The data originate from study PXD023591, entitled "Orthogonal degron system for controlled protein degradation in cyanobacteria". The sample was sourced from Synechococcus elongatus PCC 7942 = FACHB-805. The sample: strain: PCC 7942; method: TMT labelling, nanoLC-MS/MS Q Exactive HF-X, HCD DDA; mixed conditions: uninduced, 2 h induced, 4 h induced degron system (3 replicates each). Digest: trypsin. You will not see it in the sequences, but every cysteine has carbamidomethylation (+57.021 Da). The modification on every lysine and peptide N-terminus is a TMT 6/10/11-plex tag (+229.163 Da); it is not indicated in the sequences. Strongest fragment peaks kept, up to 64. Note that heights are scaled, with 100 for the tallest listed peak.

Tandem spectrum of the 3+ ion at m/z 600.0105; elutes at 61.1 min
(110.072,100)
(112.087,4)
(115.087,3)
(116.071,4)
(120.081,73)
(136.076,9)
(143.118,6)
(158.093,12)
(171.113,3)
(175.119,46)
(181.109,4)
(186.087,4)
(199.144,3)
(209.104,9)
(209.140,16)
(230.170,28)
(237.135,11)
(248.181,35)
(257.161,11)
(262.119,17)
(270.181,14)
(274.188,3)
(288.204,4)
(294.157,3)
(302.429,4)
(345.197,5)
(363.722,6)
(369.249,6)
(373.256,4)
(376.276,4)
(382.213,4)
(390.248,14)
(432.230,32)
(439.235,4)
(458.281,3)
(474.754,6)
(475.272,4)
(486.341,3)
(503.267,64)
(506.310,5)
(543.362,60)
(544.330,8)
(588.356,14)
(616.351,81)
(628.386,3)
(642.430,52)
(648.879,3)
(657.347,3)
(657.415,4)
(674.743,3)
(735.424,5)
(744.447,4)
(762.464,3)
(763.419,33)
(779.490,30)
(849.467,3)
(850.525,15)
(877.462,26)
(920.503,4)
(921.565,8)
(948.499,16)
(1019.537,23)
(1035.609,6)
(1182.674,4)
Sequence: SDAIFNAAHVGLVVR
Reliability: high
Mods: only the fixed ones; Formula: C78[13C]4H133N22[15N]O22; Precursor mass error: -0.2 ppm; Cleavages seen: 13 of 14; Protein match: Homoserine kinase (thrB, Q31N99); Order not shown by the fragments: S1-D2
Fragment ions: 110.07 is imm H | 112.09 is imm R-NH3 | 120.08 is imm F | 143.12 is int(GL-CO) | 158.09 is y_1-NH3 | 171.11 is int(GL) | 175.12 is y_1 | 181.11 is int(AH-CO) | 186.09 is int(NA) | 199.14 is int(VV) | 209.10 is int(AH) | 209.14 is int(HV-CO) | 230.17 is tag ion | 237.14 is int(HV) | 257.16 is y_2-NH3 | 262.12 is int(FN) | 270.18 is int(VGL) | 274.19 is y_2 | 294.16 is int(HVG) | 369.25 is int(VGLV) | 373.26 is y_3 | 390.25 is y_7 2+ | 432.23 is b_2 | 475.27 is a_3 | 486.34 is y_4 | 503.27 is b_3 | 543.36 is y_5 | 588.36 is a_4 | 616.35 is b_4 | 642.43 is y_6 | 735.42 is a_5 | 762.46 is y_7-NH3 | 763.42 is b_5 | 779.49 is y_7 | 849.47 is a_6 | 850.53 is y_8 | 877.46 is b_6 | 920.50 is a_7 | 921.57 is y_9 | 948.50 is b_7 | 1019.54 is b_8 | 1035.61 is y_10 | 1182.67 is y_11